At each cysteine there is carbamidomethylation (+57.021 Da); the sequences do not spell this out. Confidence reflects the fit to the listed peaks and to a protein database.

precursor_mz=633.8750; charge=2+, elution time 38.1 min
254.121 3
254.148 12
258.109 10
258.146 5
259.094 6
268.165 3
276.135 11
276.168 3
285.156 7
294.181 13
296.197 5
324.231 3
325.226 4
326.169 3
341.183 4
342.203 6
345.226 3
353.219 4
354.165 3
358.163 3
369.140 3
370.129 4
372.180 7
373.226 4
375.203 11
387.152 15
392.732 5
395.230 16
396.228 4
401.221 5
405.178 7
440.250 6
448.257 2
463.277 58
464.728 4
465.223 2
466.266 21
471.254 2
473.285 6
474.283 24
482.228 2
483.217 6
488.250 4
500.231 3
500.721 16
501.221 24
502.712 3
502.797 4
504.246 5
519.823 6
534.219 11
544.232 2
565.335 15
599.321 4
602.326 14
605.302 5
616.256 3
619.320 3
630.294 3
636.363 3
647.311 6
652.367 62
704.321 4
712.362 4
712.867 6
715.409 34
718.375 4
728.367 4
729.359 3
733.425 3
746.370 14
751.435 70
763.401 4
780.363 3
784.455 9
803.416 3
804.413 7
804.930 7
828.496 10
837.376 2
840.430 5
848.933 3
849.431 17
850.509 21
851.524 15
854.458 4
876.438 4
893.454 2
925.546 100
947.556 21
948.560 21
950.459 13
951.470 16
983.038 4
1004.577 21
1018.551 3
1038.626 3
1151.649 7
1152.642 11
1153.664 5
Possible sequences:
1. DLLPILEQVAR (high)
Modifications: none
Formula: C57H99N15O17
Calculated monoisotopic mass: 1265.7343 Da
Mass error: +0.9 ppm
Explained intensity: 26%
Cleavages seen: 7 of 10
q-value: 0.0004
Taxon: Myxococcus xanthus
Neutral mass: 1265.735 Da
Residues whose order the peaks leave open: D1-L2, V9-R11
Peak annotations: y3 = 345.226, y4 = 473.285, y5 = 602.326, y6 = 715.409, y7 = 828.496, y8 = 925.546, y8^2 = 463.277, y9 = 1038.626, y9^2 = 519.823, b3 = 342.203, b9-17 = 1004.577, int. LLP = 324.231
Probable co-eluting peptide: VFQEEIFGPVVSVATFK, 3+, precursor 633.01. Ions: y2 = 294.181, b3 = 375.203, y3 = 395.230, y4 = 466.266, b4 = 504.246, y5 = 565.335, y6 = 652.367, b6 = 746.370, y7 = 751.435, y8 = 850.509, y9 = 947.556, b8 = 950.459, y11 = 1151.649

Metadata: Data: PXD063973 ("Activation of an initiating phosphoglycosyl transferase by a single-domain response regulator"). Sample: Myxococcus xanthus DK 1622. Sample details: strain: DK1622 background; material: cells. Protease for the digest: trypsin. The instrument was Orbitrap Exploris 480, and the fragmentation method was HCD.